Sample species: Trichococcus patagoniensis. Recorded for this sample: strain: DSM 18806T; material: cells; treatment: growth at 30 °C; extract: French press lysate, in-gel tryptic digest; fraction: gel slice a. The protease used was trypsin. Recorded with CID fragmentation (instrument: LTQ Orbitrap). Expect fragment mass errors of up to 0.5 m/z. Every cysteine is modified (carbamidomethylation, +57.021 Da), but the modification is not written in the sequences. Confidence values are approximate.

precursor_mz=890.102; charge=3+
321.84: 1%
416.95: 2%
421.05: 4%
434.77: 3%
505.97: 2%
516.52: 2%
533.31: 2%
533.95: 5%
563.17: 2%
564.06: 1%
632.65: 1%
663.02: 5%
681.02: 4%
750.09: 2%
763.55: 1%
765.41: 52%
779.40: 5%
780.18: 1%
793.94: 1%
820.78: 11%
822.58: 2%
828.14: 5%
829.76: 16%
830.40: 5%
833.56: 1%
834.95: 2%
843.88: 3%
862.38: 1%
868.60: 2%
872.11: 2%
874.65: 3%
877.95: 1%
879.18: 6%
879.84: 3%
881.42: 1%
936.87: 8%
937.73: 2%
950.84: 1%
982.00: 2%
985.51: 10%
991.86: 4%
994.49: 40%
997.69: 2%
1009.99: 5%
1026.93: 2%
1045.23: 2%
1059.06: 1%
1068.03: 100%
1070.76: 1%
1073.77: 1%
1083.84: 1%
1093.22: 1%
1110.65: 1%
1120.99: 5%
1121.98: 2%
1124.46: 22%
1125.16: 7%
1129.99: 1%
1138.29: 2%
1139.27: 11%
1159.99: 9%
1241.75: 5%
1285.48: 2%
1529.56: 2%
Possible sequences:
1. VSYAIFS(fo)DVEPNPTTDTVNRGTEK, toss-up, 40%
Precursor neutral mass: 2667.284 Da
Ions assigned: 765.41 is y14++, 829.76 is y15++, 879.18 is y16++, 936.87 is y17++, 994.49 is y18++, 1068.03 is y19++, 1124.46 is y20++, 1159.99 is y21++, 1241.75 is y22++, 828.14 is y22+++, 1285.48 is y23++, 421.05 is b4+, 533.95 is b5+, 681.02 is b6+, 1009.99 is b9+, 1139.27 is b10+, 820.78 is y15-H2O++, 985.51 is y18-H2O++ or y18-NH3++